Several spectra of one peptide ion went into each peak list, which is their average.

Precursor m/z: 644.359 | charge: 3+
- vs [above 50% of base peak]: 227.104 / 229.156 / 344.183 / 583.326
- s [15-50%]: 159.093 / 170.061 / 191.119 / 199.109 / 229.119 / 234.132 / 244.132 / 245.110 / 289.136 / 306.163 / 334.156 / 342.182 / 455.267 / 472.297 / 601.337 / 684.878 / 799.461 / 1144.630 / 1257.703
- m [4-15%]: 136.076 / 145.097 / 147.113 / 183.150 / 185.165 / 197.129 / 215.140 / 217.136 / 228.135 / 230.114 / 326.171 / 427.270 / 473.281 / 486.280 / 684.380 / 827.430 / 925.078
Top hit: WFLVQIEELVRLEEK - good, 90%
Chemical formula: C91H143N21O25; Matched intensity: 17%; Backbone bonds with an ion: 4 of 14; Source protein: Carbamoyl phosphate synthase large chain (carB, P00968); Position in protein: 461-475; Residues the ladder does not order: W1-F2, L3-I6, E7-V10, R11-E14
Interpreted peaks: 147.113 = y1, 1144.630 = y9, 799.461 = y13 2+, 334.156 = b2, 1257.703 = b10, 684.380 = y11-H2O 2+, 684.878 = y11-NH3 2+, 306.163 = a2, 159.093 = Imm-W

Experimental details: Species: Escherichia coli. Fragmentation was carried out by HCD.